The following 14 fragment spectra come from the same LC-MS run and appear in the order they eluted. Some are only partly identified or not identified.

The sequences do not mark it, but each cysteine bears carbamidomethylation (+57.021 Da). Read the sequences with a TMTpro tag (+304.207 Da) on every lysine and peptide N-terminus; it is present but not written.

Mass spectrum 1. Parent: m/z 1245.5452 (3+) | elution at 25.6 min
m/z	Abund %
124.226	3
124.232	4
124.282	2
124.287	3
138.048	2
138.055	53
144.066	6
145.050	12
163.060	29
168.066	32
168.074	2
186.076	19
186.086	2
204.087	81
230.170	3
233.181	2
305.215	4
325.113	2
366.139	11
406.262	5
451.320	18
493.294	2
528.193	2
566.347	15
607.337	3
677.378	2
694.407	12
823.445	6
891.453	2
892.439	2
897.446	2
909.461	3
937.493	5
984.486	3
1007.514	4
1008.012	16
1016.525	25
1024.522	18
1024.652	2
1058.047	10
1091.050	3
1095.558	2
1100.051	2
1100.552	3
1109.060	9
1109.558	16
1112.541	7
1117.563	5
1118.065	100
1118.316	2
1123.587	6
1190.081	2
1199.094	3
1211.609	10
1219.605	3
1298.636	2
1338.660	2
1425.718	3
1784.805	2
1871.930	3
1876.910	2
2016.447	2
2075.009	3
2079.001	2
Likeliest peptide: TSN[Glycan:HexNAc2Hex8]SSQVSNEQDK
Confidence: probable, 90%
Modified residues: an N-glycan of composition HexNAc2Hex8 on N3 | Elemental formula: C134[13C]14H246N22[15N]4O83 | Precursor neutral mass: 3733.614 Da
Fragment annotation:
ion	m/z
y1	451.320
y2	566.347
y3	694.407
y4	823.445
y5	937.493
y6	1024.522
y7	1123.587
y10	1425.718
b1	406.262
b2	493.294
b3	607.337
b6	909.461
b8	1095.558
b10	1338.660
y3-17	677.378
b6-18	891.453
b6-17	892.439
HexNAc fragment oxonium	138.055
HexNAc fragment oxonium	144.066
HexNAc-2H2O oxonium	168.066
HexNAc-H2O oxonium	186.076
HexNAc oxonium	204.087
HexHexNAc oxonium	366.139
Hex2HexNAc oxonium	528.193
Y0^2	1016.525
Y1^2	1118.065
Y2^2	1219.605
cleaved tag	305.215

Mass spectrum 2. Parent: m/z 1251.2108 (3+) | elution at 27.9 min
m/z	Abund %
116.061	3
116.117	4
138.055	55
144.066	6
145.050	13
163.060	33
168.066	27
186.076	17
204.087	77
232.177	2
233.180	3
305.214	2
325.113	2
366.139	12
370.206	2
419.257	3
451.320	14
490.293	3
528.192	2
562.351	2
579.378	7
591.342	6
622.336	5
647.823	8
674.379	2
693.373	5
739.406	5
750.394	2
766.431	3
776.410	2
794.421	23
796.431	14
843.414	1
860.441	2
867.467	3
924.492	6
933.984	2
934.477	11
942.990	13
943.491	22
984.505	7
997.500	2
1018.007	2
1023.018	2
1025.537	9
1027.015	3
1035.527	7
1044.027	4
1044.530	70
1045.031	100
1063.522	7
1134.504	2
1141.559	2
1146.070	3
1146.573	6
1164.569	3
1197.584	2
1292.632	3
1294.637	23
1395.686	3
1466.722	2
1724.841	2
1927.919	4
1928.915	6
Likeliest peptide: N[Glycan:HexNAc2Hex9]ATPGDTGAGCQK isolated at M+2
Confidence: probable, 90%
Modified residues: an N-glycan of composition HexNAc2Hex9 on N1 | Elemental formula: C135[13C]14H247N21[15N]4O82S | Precursor neutral mass: 3750.611 Da (M+2 peak)
Fragment annotation:
ion	m/z
y1	451.320
y2	579.378
y3	739.406
y3^2	370.206
y4	796.431
y5	867.467
y6	924.492
y7	1025.537
y9	1197.584
y10	1294.637
y10^2	647.823
y11	1395.686
y12	1466.722
b1	419.257
b2	490.293
b3	591.342
b6	860.441
b10	1146.573
y2-17	562.351
b6-17	843.414
HexNAc fragment oxonium	138.055
HexNAc fragment oxonium	144.066
HexNAc-2H2O oxonium	168.066
HexNAc-H2O oxonium	186.076
HexNAc oxonium	204.087
HexHexNAc oxonium	366.139
Hex2HexNAc oxonium	528.192
Y0^2	942.990
Y1^2	1044.530
Y2^2	1146.070
cleaved tag	305.214
Y0^2 iso1	943.491
Y1^2 iso1	1045.031

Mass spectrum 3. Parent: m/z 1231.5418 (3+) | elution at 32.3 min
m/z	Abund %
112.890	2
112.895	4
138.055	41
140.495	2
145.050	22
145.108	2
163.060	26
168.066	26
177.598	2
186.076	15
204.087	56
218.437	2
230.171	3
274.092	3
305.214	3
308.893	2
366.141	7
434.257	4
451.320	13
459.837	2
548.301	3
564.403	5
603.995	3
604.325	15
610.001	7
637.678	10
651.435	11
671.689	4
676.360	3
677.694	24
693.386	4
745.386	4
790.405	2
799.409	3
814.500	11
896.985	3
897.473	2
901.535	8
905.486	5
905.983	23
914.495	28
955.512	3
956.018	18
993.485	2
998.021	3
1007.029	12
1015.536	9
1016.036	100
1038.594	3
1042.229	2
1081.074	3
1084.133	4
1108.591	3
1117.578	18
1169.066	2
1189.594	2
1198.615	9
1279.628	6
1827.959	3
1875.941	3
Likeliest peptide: ENQN[Glycan:HexNAc2Hex9]HSYSLK
Confidence: probable, 90%
Modified residues: an N-glycan of composition HexNAc2Hex9 on N4 | Elemental formula: C137[13C]14H244N20[15N]4O80 | Precursor neutral mass: 3691.604 Da
Fragment annotation:
ion	m/z
y1	451.320
y2	564.403
y3	651.435
y4	814.500
y5	901.535
y6	1038.594
b1	434.257
b2	548.301
b3	676.360
b4	790.405
HexNAc fragment oxonium	138.055
HexNAc-2H2O oxonium	168.066
HexNAc-H2O oxonium	186.076
HexNAc oxonium	204.087
HexHexNAc oxonium	366.141
Y0^3	610.001
Y1^3	677.694
Y2^3	745.386
Y3^3	799.409
Y0^2	914.495
Y1^2	1016.036
Y2^2	1117.578
Y3^2	1198.615
Y4^2	1279.628
cleaved tag	305.214

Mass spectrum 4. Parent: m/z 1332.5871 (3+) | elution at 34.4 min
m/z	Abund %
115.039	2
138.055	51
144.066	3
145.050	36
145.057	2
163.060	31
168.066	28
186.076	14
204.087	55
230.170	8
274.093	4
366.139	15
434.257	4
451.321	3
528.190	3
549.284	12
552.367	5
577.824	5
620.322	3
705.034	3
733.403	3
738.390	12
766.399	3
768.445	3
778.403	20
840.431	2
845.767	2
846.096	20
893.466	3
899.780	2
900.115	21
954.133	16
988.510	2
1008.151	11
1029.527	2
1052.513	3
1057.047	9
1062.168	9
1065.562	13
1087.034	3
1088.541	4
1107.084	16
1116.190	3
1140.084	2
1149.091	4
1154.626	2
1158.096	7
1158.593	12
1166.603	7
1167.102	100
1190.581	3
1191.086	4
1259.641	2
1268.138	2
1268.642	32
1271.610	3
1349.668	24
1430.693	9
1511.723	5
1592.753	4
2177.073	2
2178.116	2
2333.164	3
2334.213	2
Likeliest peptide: EDALN[Glycan:HexNAc2Hex9]ETRESETK isolated at M+1
Confidence: probable, 90%
Modified residues: an N-glycan of composition HexNAc2Hex9 on N5 | Elemental formula: C146[13C]14H266N22[15N]4O89 | Precursor neutral mass: 3994.739 Da (M+1 peak)
Fragment annotation:
ion	m/z
y1	451.321
y2	552.367
y4	768.445
y7	1154.626
y7^2	577.824
b1	434.257
b2	549.284
b3	620.322
b4	733.403
y12-17^2	840.431
HexNAc fragment oxonium	138.055
HexNAc fragment oxonium	144.066
HexNAc-2H2O oxonium	168.066
HexNAc-H2O oxonium	186.076
HexNAc oxonium	204.087
HexHexNAc oxonium	366.139
Hex2HexNAc oxonium	528.190
Y1^3	778.403
Y2^3	846.096
Y3^3	900.115
Y4^3	954.133
Y5^3	1008.151
Y0^2	1065.562
Y1^2	1167.102
Y2^2	1268.642
Y3^2	1349.668
Y4^2	1430.693
Y5^2	1511.723

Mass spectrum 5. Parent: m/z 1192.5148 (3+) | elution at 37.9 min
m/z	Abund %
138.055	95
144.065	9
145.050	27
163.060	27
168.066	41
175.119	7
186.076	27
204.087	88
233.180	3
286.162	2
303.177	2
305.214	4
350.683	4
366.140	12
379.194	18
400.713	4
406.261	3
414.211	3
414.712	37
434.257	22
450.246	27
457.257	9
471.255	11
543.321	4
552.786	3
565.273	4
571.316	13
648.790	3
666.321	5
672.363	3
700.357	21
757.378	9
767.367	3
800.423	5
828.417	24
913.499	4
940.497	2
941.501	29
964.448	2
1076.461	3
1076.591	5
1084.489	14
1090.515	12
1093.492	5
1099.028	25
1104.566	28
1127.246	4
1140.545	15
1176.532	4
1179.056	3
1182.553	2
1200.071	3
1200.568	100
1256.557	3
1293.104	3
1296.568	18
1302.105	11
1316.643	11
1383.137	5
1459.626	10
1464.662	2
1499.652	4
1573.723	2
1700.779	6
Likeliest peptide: EHEGAIYPDN[Glycan:HexNAc2Hex6]TTDFQR
Confidence: probable, 90%
Modified residues: an N-glycan of composition HexNAc2Hex6 on N10 | Elemental formula: C141[13C]7H228N26[15N]2O73 | Precursor neutral mass: 3574.523 Da
Fragment annotation:
ion	m/z
y1	175.119
y2	303.177
y3	450.246
y4	565.273
y5	666.321
y6	767.367
y9	1093.492
y10	1256.557
b1	434.257
b2	571.316
b2^2	286.162
b3	700.357
b3^2	350.683
b4	757.378
b4^2	379.194
b5	828.417
b5^2	414.712
b6	941.501
b6^2	471.255
b7	1104.566
b7^2	552.786
b9	1316.643
y9-17	1076.461
a1	406.261
a2	543.321
a3	672.363
a5	800.423
HexNAc fragment oxonium	138.055
HexNAc fragment oxonium	144.065
HexNAc-2H2O oxonium	168.066
HexNAc-H2O oxonium	186.076
HexNAc oxonium	204.087
HexHexNAc oxonium	366.140
Y0^2	1099.028
Y1^2	1200.568
Y2^2	1302.105
Y3^2	1383.137
cleaved tag	305.214

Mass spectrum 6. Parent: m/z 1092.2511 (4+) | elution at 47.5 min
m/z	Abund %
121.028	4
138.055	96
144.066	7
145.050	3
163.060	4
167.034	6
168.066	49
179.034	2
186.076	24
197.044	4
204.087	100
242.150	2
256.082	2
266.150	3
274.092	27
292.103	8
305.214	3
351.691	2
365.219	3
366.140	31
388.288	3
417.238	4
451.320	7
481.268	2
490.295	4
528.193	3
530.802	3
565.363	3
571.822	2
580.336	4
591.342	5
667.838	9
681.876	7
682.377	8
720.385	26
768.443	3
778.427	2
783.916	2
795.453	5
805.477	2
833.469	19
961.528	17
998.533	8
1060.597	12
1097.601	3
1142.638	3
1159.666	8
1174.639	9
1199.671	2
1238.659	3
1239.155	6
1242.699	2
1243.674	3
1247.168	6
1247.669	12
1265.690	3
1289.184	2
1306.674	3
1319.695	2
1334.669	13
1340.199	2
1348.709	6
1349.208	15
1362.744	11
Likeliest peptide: GQTEIQVNCPPAVTEN[Glycan:HexNAc3Hex6NeuAc1]K
Confidence: probable, 90%
Modified residues: an N-glycan of composition HexNAc3Hex6NeuAc1 on N16 | Elemental formula: C165[13C]14H295N29[15N]4O88S | Precursor neutral mass: 4364.975 Da
Fragment annotation:
ion	m/z
y1	451.320
y2	565.363
y4	795.453
y8	1159.666
y8^2	580.336
y9	1319.695
b2	490.295
b3	591.342
b4	720.385
b5	833.469
b6	961.528
b7	1060.597
b8	1174.639
b9	1334.669
y4-17	778.427
y8-17	1142.638
y8-17^2	571.822
a5	805.477
a9	1306.674
HexNAc fragment oxonium	138.055
HexNAc fragment oxonium	144.066
HexNAc-2H2O oxonium	168.066
HexNAc-H2O oxonium	186.076
HexNAc oxonium	204.087
NeuAc-H2O oxonium	274.092
NeuAc oxonium	292.103
HexHexNAc oxonium	366.140
Hex2HexNAc oxonium	528.193
Y0^2	1247.168
Y1^2	1348.709
int(IQ)	242.150
int(PPA)	266.150
int(PPAV)	365.219
cleaved tag	305.214
Y0^2 iso1	1247.669
Y1^2 iso1	1349.208

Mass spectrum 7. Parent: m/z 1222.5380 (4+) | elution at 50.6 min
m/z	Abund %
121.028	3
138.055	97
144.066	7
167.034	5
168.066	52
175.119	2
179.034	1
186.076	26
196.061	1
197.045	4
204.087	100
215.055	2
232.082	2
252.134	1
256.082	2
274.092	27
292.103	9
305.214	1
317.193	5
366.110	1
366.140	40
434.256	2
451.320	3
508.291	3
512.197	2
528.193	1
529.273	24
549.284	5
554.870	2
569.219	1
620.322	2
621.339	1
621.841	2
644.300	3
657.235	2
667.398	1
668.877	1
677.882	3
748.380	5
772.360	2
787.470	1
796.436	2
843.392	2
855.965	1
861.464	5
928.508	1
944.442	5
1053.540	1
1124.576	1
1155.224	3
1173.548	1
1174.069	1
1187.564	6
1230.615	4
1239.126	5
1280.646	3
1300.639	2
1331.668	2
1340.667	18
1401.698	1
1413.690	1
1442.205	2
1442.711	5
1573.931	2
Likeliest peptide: EDAQINTTIGSVTAQDPDAAR plus an N-glycan near 2409 Da; its composition is open, taking the precursor as the M+1 isotope peak
Confidence: probable, 90%
Precursor neutral mass: 4886.123 Da
Fragment annotation:
ion	m/z
y1	175.119
y3	317.193
y5	529.273
y6	644.300
y7	772.360
y8	843.392
y9	944.442
y12	1187.564
y13	1300.639
y14	1401.698
b1	434.256
b2	549.284
b3	620.322
b4	748.380
b5	861.464
HexNAc fragment oxonium	138.055
HexNAc fragment oxonium	144.066
HexNAc-2H2O oxonium	168.066
HexNAc-H2O oxonium	186.076
HexNAc oxonium	204.087
NeuAc-H2O oxonium	274.092
NeuAc oxonium	292.103
HexHexNAc oxonium	366.140
HexHexNAcFuc oxonium	512.197
Hex2HexNAc oxonium	528.193
HexHexNAcNeuAc oxonium	657.235
Y0^2	1239.126
Y1^2	1340.667
Y1+Fuc^2	1413.690
Y2^2	1442.205
cleaved tag	305.214
Y2^2 iso1	1442.711

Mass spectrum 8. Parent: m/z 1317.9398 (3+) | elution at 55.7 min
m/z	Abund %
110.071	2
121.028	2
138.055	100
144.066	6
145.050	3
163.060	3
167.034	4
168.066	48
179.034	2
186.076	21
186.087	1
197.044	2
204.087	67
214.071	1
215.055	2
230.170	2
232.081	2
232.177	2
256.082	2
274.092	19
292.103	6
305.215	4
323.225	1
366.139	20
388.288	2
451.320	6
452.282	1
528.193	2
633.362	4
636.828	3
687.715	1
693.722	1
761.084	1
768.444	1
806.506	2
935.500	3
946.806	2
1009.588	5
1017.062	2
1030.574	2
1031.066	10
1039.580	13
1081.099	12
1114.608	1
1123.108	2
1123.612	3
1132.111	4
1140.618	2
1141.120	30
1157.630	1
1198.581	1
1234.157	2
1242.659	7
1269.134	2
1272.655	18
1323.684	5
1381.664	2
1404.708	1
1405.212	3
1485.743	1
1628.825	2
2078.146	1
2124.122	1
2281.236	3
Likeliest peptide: GRDIYTFDGALN[Glycan:HexNAc3Hex6NeuAc1]K isolated at M+1
Confidence: probable, 90%
Modified residues: an N-glycan of composition HexNAc3Hex6NeuAc1 on N12 | Elemental formula: C152[13C]14H266N24[15N]4O80 | Precursor neutral mass: 3950.798 Da (M+1 peak)
Fragment annotation:
ion	m/z
y1	451.320
y5	806.506
b3	633.362
b7	1157.630
b8	1272.655
b8^2	636.828
HexNAc fragment oxonium	138.055
HexNAc fragment oxonium	144.066
HexNAc-2H2O oxonium	168.066
HexNAc-H2O oxonium	186.076
HexNAc oxonium	204.087
NeuAc-H2O oxonium	274.092
NeuAc oxonium	292.103
HexHexNAc oxonium	366.139
Hex2HexNAc oxonium	528.193
Y1^3	761.084
Y0^2	1039.580
Y1^2	1141.120
Y2^2	1242.659
Y3^2	1323.684
Y4^2	1404.708
Y5^2	1485.743
Y0	2078.146
Y1	2281.236
cleaved tag	305.215
Y4^2 iso1	1405.212

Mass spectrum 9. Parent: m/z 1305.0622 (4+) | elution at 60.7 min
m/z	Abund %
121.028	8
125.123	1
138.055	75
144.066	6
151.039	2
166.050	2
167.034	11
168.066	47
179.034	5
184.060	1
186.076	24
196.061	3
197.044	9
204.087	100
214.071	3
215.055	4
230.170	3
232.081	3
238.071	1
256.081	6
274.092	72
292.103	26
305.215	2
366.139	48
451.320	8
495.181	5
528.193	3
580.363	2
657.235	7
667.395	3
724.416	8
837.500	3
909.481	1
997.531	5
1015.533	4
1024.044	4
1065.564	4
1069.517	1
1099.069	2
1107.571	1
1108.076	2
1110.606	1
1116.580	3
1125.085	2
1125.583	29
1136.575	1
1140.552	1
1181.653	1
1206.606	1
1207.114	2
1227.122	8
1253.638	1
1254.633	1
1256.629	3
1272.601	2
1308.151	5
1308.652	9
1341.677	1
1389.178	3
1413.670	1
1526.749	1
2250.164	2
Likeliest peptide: NSSLCALCIGSEK carrying about 3170 Da of N-glycan of unsettled composition
Confidence: probable, 90%
Precursor neutral mass: 5216.220 Da
Fragment annotation:
ion	m/z
y1	451.320
y2	580.363
y3	667.395
y4	724.416
y5	837.500
y6	997.531
y7	1110.606
y8	1181.653
y9	1341.677
HexNAc fragment oxonium	138.055
HexNAc fragment oxonium	144.066
HexNAc-2H2O oxonium	168.066
HexNAc-H2O oxonium	186.076
HexNAc oxonium	204.087
NeuAc-H2O oxonium	274.092
NeuAc oxonium	292.103
HexHexNAc oxonium	366.139
Hex2HexNAc oxonium	528.193
HexHexNAcNeuAc oxonium	657.235
Y0^2	1024.044
Y1^2	1125.583
Y2^2	1227.122
Y3^2	1308.151
Y4^2	1389.178
Y1	2250.164
cleaved tag	305.215
Y3^2 iso1	1308.652

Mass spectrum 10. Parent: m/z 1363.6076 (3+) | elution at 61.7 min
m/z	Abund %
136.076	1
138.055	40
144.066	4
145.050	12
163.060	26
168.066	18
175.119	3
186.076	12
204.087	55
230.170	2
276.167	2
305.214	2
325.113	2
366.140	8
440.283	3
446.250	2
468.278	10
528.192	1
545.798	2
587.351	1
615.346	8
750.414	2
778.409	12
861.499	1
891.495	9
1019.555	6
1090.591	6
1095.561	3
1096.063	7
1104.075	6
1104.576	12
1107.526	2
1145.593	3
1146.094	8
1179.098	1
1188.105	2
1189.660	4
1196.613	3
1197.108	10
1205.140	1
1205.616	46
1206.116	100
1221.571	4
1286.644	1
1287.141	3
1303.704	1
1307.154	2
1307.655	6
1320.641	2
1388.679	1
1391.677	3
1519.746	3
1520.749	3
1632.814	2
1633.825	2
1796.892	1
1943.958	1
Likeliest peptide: YFYLQAVNSEGQNLTR plus an N-glycan near 1882 Da; its composition is open
Confidence: probable, 90%
Precursor neutral mass: 4087.801 Da
Fragment annotation:
ion	m/z
y1	175.119
y2	276.167
b1	468.278
b2	615.346
b3	778.409
b4	891.495
b5	1019.555
b6	1090.591
b7	1189.660
b8	1303.704
a1	440.283
a2	587.351
a3	750.414
HexNAc fragment oxonium	138.055
HexNAc fragment oxonium	144.066
HexNAc-2H2O oxonium	168.066
HexNAc-H2O oxonium	186.076
HexNAc oxonium	204.087
HexHexNAc oxonium	366.140
Hex2HexNAc oxonium	528.192
Y0^2	1104.075
Y1^2	1205.616
Y2^2	1307.154
imm(Y)	136.076
cleaved tag	305.214
Y0^2 iso1	1104.576
Y1^2 iso1	1206.116
Y2^2 iso1	1307.655

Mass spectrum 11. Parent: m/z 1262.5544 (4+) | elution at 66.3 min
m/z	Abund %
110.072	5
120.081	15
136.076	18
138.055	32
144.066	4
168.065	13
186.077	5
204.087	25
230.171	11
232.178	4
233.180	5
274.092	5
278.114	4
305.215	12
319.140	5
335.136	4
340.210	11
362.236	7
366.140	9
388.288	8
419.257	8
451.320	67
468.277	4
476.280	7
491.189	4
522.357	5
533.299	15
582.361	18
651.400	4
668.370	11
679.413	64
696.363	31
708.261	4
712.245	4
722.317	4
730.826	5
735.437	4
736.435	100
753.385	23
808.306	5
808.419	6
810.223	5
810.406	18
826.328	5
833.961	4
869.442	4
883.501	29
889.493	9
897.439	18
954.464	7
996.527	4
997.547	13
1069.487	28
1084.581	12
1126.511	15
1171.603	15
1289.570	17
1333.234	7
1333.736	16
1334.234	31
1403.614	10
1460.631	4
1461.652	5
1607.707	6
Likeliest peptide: no reliable match
Precursor neutral mass: 5046.188 Da

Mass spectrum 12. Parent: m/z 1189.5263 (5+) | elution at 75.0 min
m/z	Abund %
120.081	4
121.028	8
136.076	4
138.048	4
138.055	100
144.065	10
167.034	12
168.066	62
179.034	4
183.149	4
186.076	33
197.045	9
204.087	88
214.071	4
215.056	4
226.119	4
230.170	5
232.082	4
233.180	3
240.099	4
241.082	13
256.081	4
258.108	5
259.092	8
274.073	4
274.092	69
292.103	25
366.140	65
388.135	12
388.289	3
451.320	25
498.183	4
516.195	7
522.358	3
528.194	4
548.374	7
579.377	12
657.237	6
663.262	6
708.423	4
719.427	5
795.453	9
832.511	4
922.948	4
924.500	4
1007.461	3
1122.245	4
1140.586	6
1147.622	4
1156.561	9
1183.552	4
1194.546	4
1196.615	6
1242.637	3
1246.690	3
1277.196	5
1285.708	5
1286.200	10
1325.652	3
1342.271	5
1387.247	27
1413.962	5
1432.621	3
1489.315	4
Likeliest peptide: DVTVIEGEVATISCQVNK plus an N-glycan near 3373 Da; its composition is open
Confidence: probable, 90%
Precursor neutral mass: 5942.595 Da
Fragment annotation:
ion	m/z
y1	451.320
b4	719.427
b5	832.511
b8	1147.622
b9	1246.690
HexNAc fragment oxonium	138.055
HexNAc fragment oxonium	144.065
HexNAc-2H2O oxonium	168.066
HexNAc-H2O oxonium	186.076
HexNAc oxonium	204.087
NeuAc-H2O oxonium	274.092
NeuAc oxonium	292.103
HexHexNAc oxonium	366.140
Hex2HexNAc oxonium	528.194
HexHexNAcNeuAc oxonium	657.237
Y0^2	1285.708
Y1^2	1387.247
Y0^2 iso1	1286.200

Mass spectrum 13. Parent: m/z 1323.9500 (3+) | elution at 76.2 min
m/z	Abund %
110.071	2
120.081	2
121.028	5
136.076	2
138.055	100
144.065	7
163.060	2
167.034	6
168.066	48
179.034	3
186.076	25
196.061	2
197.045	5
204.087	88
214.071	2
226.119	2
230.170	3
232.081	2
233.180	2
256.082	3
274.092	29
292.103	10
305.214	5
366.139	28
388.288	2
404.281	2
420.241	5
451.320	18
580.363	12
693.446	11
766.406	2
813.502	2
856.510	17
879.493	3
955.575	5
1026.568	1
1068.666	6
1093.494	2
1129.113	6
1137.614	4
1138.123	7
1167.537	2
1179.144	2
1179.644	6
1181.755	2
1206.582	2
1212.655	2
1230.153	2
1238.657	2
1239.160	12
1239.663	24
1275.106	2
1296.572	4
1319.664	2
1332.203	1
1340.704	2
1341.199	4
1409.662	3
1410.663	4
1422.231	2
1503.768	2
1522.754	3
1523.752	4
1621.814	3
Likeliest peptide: DNATEEEILVYLEK, glycosylated (about 1696 Da of glycan, composition uncertain)
Confidence: probable, 90%
Precursor neutral mass: 3968.828 Da
Fragment annotation:
ion	m/z
y1	451.320
y2	580.363
y3	693.446
y4	856.510
y5	955.575
y6	1068.666
y7	1181.755
b1	420.241
b7	1093.494
b8	1206.582
b9	1319.664
HexNAc fragment oxonium	138.055
HexNAc fragment oxonium	144.065
HexNAc-2H2O oxonium	168.066
HexNAc-H2O oxonium	186.076
HexNAc oxonium	204.087
HexHexNAc oxonium	366.139
Y0^2	1137.614
Y1^2	1239.160
Y2^2	1340.704
imm(Y)	136.076
cleaved tag	305.214
Y0^2 iso1	1138.123
Y1^2 iso1	1239.663
Y2^2 iso1	1341.199

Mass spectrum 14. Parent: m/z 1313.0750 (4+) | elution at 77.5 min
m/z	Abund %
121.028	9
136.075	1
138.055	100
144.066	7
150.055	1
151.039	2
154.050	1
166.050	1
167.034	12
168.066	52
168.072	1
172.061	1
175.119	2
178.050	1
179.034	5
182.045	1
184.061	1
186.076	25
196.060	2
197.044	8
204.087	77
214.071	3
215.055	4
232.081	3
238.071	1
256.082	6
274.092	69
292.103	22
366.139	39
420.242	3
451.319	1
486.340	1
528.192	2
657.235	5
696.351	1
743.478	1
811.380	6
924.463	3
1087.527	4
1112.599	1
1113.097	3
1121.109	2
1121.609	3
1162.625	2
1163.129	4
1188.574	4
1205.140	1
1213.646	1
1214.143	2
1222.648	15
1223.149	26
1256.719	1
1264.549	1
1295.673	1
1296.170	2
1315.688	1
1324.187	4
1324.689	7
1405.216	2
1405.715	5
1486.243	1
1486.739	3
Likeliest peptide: DFEDLYTPVN[Glycan:HexNAc5Hex6Fuc1NeuAc3]GSIVIVR isolated at M+1
Confidence: probable, 90%
Modified residues: an N-glycan of composition HexNAc5Hex6Fuc1NeuAc3 on N10 | Elemental formula: C211[13C]7H348N30[15N]2O114 | Precursor neutral mass: 5248.271 Da (M+1 peak)
Fragment annotation:
ion	m/z
y1	175.119
y4	486.340
y7	743.478
b1	420.242
b3	696.351
b4	811.380
b5	924.463
b6	1087.527
b7	1188.574
HexNAc fragment oxonium	138.055
HexNAc fragment oxonium	144.066
HexNAc-2H2O oxonium	168.066
HexNAc-H2O oxonium	186.076
HexNAc oxonium	204.087
NeuAc-H2O oxonium	274.092
NeuAc oxonium	292.103
HexHexNAc oxonium	366.139
Hex2HexNAc oxonium	528.192
HexHexNAcNeuAc oxonium	657.235
Y0^2	1121.109
Y1^2	1222.648
Y1+Fuc^2	1295.673
Y2^2	1324.187
Y3^2	1405.216
Y4^2	1486.243
imm(Y)	136.075
Y0^2 iso1	1121.609
Y1^2 iso1	1223.149
Y1+Fuc^2 iso1	1296.170
Y2^2 iso1	1324.689
Y3^2 iso1	1405.715
Y4^2 iso1	1486.739

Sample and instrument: The biological source of the sample is Homo sapiens. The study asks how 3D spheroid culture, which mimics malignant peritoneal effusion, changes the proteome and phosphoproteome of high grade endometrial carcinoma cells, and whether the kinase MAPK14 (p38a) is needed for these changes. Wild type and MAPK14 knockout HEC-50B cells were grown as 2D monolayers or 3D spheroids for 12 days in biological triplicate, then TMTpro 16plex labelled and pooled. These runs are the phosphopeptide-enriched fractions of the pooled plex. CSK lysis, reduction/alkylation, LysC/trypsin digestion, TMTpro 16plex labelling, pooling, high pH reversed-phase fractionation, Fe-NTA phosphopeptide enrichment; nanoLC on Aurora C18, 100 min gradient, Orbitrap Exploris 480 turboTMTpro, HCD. Sample conditions: strain: HEC-50B; material: cells; time: 12 days culture; extract: phosphopeptides (Fe-NTA enrichment); mixed conditions: wild type and MAPK14 knockout, 2D monolayer and 3D spheroid; fraction: 4. Proteins were proteolysed with trypsin. Note that the data were acquired on Orbitrap Exploris 480 with HCD fragmentation.